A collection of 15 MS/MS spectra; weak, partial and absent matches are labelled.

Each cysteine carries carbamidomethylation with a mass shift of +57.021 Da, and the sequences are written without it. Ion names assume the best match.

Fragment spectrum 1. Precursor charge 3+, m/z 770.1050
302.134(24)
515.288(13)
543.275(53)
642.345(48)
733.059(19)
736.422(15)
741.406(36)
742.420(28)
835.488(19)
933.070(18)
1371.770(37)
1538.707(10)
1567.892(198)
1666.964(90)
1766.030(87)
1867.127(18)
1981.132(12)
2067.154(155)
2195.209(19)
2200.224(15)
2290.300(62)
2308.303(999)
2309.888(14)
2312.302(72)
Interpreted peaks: y11+ (1371.770), y13+ +PV (1567.892), y14+ +V (1666.964), y15+ +V (1766.030), y18+ +SDV (2067.154), y19+ +Q (2195.209), b5+ (543.275), b6+ +V (642.345), b7+ +V (741.406), parent+ (2308.303), SDV internal (302.134)
Sequences that fit:
1. LQSDVVVPVPQSHQVLIK(hib)VH (40%)

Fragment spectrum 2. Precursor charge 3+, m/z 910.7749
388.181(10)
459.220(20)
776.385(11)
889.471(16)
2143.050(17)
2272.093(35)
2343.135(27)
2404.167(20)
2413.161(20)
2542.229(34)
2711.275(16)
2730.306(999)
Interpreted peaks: y7+ (776.385), y8+ +I (889.471), y18+ (2143.050), y19+ +E (2272.093), y20+ +A (2343.135), y22+ +QA (2542.229), b4+ (388.181), b5+ +A (459.220), parent+ (2730.306)
Sequences that fit:
1. STQAAEDK(hib)EEESLHSIISNTEAVR (40%)

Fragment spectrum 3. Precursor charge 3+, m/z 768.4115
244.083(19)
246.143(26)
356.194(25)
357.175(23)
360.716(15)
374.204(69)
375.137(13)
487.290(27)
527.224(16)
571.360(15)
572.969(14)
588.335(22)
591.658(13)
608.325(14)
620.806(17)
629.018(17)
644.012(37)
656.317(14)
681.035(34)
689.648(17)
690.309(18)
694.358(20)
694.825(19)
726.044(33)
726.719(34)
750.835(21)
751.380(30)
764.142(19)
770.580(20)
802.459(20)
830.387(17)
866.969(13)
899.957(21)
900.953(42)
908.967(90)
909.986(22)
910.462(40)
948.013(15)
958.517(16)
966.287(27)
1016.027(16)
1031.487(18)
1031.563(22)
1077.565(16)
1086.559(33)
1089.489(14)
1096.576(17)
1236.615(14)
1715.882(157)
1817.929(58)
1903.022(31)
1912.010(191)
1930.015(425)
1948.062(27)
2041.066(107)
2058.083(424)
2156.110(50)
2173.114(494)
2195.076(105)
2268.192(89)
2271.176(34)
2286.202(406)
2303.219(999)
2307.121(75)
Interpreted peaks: y2+ +NL (246.143), y3+ +Q (374.204), y4+ +I (487.290), y5+ +T (588.335), y6+ +K(hib) (802.459), b12++ (694.358), b13++ +N (751.380), b14+ +K(hib) (1715.882), b15++ +T (908.967), b16+ +I (1930.015), b17+ +Q (2058.083), b18++ +N (1086.559), y3-H2O+ (356.194), y3-NH3+ (357.175), b15-H2O++ (899.957), b16-H2O+ (1912.010), b17-NH3+ (2041.066), b18-H2O++ (1077.565), parent+ (2303.219)
Sequences that fit:
1. QHLQIQSSQSHLNK(hib)TIQNL (40%)

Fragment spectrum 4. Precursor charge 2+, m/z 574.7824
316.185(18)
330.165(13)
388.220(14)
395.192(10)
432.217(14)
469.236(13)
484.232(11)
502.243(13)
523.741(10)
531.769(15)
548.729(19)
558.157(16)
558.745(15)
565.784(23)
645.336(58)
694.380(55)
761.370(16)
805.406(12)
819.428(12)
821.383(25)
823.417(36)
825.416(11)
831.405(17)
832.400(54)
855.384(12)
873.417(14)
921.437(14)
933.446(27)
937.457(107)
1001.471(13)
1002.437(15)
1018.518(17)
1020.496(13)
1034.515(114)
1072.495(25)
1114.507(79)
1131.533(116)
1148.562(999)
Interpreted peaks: y5+ (694.380), y6+ +E (823.417), y7+ +N (937.457), y7++ (469.236), y8+ +P (1034.515), b7+ (855.384), b8+ +F (1002.437), y6-H2O+ (805.406), parent-H2O++ (565.784), parent+ (1148.562)
Sequences that fit:
1. NPNEGEK(hib)FK (75%)

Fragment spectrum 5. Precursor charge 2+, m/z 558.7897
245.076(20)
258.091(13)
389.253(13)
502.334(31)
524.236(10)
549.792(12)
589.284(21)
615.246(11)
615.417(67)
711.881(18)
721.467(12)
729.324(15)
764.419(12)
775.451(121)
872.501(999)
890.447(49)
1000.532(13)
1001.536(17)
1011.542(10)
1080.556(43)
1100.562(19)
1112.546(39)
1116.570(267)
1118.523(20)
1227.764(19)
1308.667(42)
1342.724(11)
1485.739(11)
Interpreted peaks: y2+ +K(hib)R (389.253), y3+ +L (502.334), y4+ +L (615.417), y5+ +C (775.451), y6+ +P (872.501), y7+ +E (1001.536), b2+ +DE (245.076), b5+ +PCL (615.246), parent-H2O++ (549.792), parent+ (1116.570), PC internal (258.091)
Sequences that fit:
1. DEPCLLK(hib)R (90%)
Intensity explained: 81%
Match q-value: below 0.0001
Protein: Filamin-B (Flnb, Q80X90)

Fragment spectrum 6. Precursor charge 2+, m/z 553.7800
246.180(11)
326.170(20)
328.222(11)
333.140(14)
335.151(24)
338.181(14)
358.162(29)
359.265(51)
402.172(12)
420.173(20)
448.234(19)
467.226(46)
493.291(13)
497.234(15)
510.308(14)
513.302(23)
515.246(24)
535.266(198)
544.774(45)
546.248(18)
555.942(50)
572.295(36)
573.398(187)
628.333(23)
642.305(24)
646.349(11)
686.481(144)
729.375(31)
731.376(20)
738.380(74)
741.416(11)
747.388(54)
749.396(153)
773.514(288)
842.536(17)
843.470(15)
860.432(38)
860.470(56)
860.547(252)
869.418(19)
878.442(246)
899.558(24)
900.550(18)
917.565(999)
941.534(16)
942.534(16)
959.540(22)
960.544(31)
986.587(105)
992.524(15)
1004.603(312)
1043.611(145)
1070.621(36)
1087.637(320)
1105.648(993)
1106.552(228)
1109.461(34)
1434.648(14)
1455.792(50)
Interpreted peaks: y2+ +CR (335.151), y3+ +I (448.234), y4+ +S (535.266), y5+ +K(hib) (749.396), y6+ +E (878.442), b3+ +DIE (358.162), b4+ +K(hib) (572.295), y6-H2O+ (860.432), b5-NH3+ (642.305), parent-H2O++ (544.774), parent+ (1106.552)
Sequences that fit:
1. DIEK(hib)SICR (40%)

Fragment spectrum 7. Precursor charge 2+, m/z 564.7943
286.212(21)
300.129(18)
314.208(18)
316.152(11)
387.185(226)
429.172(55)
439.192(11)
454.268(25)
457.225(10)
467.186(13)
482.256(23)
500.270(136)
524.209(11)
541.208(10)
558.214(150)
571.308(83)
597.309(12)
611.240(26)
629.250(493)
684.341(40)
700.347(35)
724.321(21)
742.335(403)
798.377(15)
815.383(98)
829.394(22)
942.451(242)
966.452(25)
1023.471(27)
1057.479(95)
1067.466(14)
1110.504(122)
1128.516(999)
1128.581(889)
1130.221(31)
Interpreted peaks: y5+ (597.309), y6+ +S (684.341), y7+ +M (815.383), b2+ +K(lac)L (314.208), b6+ (798.377), a2+ (286.212), parent+ (1128.581)
Sequences that fit:
1. K(lac)LMSEHGVR (40%)

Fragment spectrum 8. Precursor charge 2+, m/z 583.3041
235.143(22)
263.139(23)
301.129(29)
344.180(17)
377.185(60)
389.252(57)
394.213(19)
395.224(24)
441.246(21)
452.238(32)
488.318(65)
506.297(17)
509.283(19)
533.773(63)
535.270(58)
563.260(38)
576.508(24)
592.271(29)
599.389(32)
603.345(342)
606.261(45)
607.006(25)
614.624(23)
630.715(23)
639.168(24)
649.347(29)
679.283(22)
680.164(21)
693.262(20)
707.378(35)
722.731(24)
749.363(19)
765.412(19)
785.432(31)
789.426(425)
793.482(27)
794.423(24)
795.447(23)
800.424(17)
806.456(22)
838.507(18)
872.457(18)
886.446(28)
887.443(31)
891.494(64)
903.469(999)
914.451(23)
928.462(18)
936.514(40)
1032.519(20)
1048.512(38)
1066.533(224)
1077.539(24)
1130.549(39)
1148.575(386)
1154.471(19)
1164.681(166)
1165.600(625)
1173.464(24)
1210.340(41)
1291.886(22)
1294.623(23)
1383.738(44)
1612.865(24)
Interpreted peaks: y2+ +K(hib)R (389.252), y3+ +V (488.318), y4+ +D (603.345), y5+ +W (789.426), y6+ +N (903.469), y6++ (452.238), y7+ +Y (1066.533), y7++ (533.773), b2+ +VY (263.139), b3+ +N (377.185), b4+ +W (563.260), y6-NH3+ (886.446), y7-H2O+ (1048.512), a2+ (235.143), a4+ (535.270), parent+ (1165.600), NW internal (301.129), y6-NH3+ isotope (887.443)
Sequences that fit:
1. VYNWDVK(hib)R (90%)
Intensity explained: 65%
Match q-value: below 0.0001
Protein: Prefoldin subunit 3 (Vbp1, P61759)

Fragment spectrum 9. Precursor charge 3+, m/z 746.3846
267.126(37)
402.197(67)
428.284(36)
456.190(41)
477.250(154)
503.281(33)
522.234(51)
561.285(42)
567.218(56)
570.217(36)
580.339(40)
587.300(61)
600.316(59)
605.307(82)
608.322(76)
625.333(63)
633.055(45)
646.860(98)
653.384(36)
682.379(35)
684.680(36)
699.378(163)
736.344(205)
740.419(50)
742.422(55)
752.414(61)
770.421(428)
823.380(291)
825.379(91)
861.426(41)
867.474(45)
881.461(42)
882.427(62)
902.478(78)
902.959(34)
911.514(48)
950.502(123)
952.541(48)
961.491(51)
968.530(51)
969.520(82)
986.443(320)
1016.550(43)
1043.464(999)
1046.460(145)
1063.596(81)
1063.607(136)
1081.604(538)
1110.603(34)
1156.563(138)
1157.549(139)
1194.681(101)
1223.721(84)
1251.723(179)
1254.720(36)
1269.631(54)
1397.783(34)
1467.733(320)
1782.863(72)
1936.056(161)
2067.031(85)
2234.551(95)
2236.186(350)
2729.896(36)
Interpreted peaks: -
Sequences that fit: none found

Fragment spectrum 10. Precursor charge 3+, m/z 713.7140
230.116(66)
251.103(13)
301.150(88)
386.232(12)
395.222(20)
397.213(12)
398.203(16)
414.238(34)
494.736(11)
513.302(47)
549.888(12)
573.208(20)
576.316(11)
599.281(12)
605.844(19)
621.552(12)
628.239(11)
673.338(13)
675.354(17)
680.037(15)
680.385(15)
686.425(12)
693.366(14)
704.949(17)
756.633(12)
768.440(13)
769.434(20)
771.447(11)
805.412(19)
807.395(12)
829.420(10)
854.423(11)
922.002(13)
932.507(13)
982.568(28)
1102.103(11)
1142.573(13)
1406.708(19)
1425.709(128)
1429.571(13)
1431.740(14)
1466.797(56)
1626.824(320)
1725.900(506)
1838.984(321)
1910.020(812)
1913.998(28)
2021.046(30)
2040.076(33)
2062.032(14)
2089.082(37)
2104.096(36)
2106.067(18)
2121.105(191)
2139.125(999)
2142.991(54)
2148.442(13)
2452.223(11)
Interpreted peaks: y5+ (768.440), y7+ +LT (982.568), y9++ +LD (605.844), y11+ +QQ (1466.797), y12+ +C (1626.824), y13+ +V (1725.900), y14+ +I (1838.984), y15+ +A (1910.020), b2+ +TQ (230.116), b3+ +A (301.150), b4+ +I (414.238), b5+ +V (513.302), b6+ +C (673.338), y12-NH3++ (805.412), y16-NH3+ (2021.046), b4-NH3+ (397.213), parent+ (2139.125)
Sequences that fit:
1. TQAIVCQQLDLTHLK(hib)ER (85%)
Intensity explained: 78%
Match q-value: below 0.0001
Protein: ATP-binding cassette sub-family E member 1 (Abce1, P61222)

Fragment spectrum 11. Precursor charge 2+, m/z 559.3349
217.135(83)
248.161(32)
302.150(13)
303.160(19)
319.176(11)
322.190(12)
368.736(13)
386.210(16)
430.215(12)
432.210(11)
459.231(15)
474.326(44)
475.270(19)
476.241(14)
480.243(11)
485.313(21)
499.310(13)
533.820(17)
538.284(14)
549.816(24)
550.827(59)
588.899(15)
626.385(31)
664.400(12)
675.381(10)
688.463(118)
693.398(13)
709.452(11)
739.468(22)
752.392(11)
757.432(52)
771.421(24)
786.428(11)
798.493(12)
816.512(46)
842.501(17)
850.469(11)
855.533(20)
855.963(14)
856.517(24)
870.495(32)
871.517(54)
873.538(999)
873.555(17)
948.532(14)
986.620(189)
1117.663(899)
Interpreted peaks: y2+ +TK (248.161), y4+ +LI (474.326), y5+ +K(hib) (688.463), y6+ +Q (816.512), y7+ +G (873.538), y8+ +I (986.620), b3+ +MIG (302.150), b4+ +Q (430.215), b6+ +K(hib)L (757.432), b7+ +I (870.495), y6-H2O+ (798.493), y7-H2O+ (855.533), y7-NH3+ (856.517), a2+ (217.135), parent-NH3++ (550.827), parent+ (1117.663)
Sequences that fit:
1. MIGQK(hib)LITK (90%)
Intensity explained: 84%
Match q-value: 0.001
Protein: Succinate--CoA ligase [ADP-forming] subunit beta, mitochondrial (Sucla2, Q9Z2I9)

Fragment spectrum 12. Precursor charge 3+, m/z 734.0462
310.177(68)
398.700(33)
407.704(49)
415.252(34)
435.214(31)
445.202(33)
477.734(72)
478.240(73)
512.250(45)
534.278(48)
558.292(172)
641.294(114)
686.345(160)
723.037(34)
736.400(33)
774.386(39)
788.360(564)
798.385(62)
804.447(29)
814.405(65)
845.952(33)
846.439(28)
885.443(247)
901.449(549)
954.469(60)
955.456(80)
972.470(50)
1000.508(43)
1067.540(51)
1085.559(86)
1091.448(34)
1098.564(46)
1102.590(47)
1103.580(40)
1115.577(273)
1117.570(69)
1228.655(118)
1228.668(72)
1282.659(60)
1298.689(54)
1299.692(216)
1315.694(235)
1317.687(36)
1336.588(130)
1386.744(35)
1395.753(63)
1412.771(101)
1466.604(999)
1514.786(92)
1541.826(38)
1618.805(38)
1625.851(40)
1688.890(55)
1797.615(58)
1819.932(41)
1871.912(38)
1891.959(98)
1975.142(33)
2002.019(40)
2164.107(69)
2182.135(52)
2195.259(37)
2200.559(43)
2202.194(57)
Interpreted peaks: y2+ +YK (310.177), y4+ +MA (512.250), y5+ +E (641.294), y6+ +F (788.360), y7+ +L (901.449), y8+ +K(hib) (1115.577), y9+ +L (1228.668), y10+ +S (1315.694), y11+ +A (1386.744), y12+ +Q (1514.786), b5+ (445.202), b6+ +L (558.292), b7+ +Q (686.345), b8+ +Q (814.405), b9+ +A (885.443), b10+ +S (972.470), b11+ +L (1085.559), b12+ +K(hib) (1299.692), b13+ +L (1412.771), b15+ +FE (1688.890), b16+ +M (1819.932), y8-NH3+ (1098.564), y10-NH3+ (1298.689), y13-NH3+ (1625.851), b10-H2O+ (954.469), b10-NH3+ (955.456), b11-H2O+ (1067.540), b12-NH3+ (1282.659), b13-NH3+ (1395.753), b14-H2O+ (1541.826), SLK(hib) internal (415.252)
Sequences that fit:
1. QAASSLQQASLK(hib)LFEMAYK (90%)
Intensity explained: 59%
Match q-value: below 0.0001
Protein: Stress-70 protein, mitochondrial (Hspa9, P38647)

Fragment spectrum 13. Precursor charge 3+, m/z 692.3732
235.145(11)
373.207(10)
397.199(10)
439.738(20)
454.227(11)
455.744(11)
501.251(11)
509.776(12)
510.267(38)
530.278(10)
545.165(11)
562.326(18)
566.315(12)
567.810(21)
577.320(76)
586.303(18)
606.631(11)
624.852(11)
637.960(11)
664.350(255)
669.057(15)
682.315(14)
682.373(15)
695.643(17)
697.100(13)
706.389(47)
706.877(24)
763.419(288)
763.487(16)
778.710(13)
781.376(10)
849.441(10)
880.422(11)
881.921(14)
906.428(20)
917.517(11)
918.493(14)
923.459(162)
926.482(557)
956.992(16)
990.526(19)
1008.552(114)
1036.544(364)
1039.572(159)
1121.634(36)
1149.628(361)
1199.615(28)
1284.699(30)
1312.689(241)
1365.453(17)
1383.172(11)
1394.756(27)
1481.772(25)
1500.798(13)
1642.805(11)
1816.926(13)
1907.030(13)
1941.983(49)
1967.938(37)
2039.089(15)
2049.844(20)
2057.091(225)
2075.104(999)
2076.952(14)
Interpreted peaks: y5+ (577.320), y6+ +S (664.350), y7+ +V (763.419), y8+ +Y (926.482), y9+ +L (1039.572), b7+ (923.459), b8+ +I (1036.544), b9+ +L (1149.628), b10+ +Y (1312.689), b11++ +V (706.389), y7-H2O++ (373.207), y11-H2O++ (624.852), y15-NH3+ (1816.926), b7-NH3+ (906.428), b8-H2O++ (509.776), b8-NH3++ (510.267), b9-H2O++ (566.315), b12-NH3+ (1481.772), a8+ (1008.552), a9+ (1121.634), a10+ (1284.699), parent+ (2075.104)
Sequences that fit:
1. QIK(hib)HSENILYVSSETIK (40%)

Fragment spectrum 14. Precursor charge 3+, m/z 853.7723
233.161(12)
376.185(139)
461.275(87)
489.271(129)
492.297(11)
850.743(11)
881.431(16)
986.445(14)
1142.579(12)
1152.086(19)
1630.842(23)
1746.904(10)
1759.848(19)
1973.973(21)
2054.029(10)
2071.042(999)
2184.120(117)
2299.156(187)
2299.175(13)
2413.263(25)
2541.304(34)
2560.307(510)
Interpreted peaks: y16+ (1759.848), y17+ +K(hib) (1973.973), y18+ +P (2071.042), y19+ +I (2184.120), y20+ +D (2299.156), b3+ +FLD (376.185), b4+ +I (489.271), b20++ (1142.579), b18-H2O+ (2054.029), a2+ (233.161), a4+ (461.275)
Sequences that fit:
1. FLDIPK(hib)MLDAEDIVGTARPDEK (35%)

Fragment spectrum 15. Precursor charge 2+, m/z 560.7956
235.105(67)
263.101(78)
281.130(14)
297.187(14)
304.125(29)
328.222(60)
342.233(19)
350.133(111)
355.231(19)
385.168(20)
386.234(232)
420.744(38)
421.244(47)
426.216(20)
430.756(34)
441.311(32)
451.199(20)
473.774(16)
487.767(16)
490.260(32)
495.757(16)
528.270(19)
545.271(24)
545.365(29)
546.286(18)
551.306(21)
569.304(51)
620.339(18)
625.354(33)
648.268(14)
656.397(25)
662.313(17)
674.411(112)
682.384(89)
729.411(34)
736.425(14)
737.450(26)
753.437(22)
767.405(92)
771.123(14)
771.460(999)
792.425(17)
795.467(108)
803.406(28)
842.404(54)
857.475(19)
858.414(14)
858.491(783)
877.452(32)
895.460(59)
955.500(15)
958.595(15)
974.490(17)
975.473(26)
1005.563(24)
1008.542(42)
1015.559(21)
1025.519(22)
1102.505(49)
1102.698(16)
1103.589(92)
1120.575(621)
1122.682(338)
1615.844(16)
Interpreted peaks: y4+ (545.365), y5+ +E (674.411), y6+ +P (771.460), y6++ (386.234), y7+ +S (858.491), y8+ +F (1005.563), b2+ +DF (263.101), b3+ +S (350.133), b8+ (974.490), y5-H2O+ (656.397), y6-H2O+ (753.437), y7-H2O++ (420.744), y7-NH3++ (421.244), a2+ (235.105), LK(hib) internal (328.222), SPEA internal (385.168), PEALK(hib) internal (625.354)
Sequences that fit:
1. DFSPEALK(hib)K (85%)
2. DFSPEALKK(hib) (5%)
The peaks do not settle the modification site.
Intensity explained: 54%
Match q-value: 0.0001
Protein: Eukaryotic translation initiation factor 3 subunit H (Eif3h, Q91WK2)

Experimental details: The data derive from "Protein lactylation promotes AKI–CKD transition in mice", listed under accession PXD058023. Sample origin: Mus musculus. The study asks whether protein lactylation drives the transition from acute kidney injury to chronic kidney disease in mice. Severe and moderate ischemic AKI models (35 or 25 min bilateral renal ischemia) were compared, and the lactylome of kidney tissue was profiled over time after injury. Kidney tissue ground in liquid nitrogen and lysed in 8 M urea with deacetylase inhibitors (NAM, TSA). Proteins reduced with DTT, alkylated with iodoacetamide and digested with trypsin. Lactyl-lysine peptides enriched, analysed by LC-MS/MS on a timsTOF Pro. Proteins were proteolysed with trypsin. The mass spectrometer used for acquisition was timsTOF Pro. Peaks come from MaxQuant's processed lists, in which most multiply charged fragments are given as 1+.